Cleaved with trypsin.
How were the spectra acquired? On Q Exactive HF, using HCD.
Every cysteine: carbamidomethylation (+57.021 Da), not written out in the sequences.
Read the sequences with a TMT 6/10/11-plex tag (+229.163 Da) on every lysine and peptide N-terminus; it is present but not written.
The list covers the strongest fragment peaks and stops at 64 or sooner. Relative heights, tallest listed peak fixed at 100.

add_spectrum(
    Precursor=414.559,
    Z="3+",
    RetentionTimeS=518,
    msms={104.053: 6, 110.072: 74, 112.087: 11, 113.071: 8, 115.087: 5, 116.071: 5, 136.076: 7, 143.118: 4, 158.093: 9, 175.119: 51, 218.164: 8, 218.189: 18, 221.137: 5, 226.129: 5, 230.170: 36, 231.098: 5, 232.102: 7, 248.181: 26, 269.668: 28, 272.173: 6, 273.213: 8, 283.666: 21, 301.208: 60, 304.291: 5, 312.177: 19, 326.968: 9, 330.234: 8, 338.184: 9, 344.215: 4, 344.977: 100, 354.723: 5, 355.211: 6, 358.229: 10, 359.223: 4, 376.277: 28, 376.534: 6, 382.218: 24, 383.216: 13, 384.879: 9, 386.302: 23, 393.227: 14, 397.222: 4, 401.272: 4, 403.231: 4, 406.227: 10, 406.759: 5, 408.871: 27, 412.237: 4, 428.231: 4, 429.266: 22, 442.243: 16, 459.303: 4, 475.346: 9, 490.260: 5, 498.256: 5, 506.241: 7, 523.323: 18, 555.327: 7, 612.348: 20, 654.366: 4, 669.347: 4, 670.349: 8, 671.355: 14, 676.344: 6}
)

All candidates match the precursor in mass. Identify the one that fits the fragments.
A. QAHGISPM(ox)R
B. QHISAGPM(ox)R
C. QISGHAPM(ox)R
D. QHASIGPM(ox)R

QAHGISPM(ox)R, option A. Ion matches (b and y): 8 for A, 3 for B, 3 for C and 5 for D.

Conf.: 0.98
Fragment ions: 110.07 is imm H, 175.12 is y(1), 230.17 is whole tag, 429.27 is b(2), 283.67 is b(3)^2+, 612.35 is y(6)-CH4SO, 312.18 is b(4)^2+, 442.24 is y(4)-CH4SO, 393.23 is parent-CH4SO^3+, 112.09 is imm R-NH3, 358.23 is b(1), 158.09 is y(1)-NH3, 330.23 is a(1), 555.33 is y(5)-CH4SO, 506.24 is y(4), 104.05 is imm M, 355.21 is y(3)-CH4SO, 676.34 is y(6), 403.23 is b(6)-H2O^2+, 412.24 is b(6)^2+, 401.27 is a(2)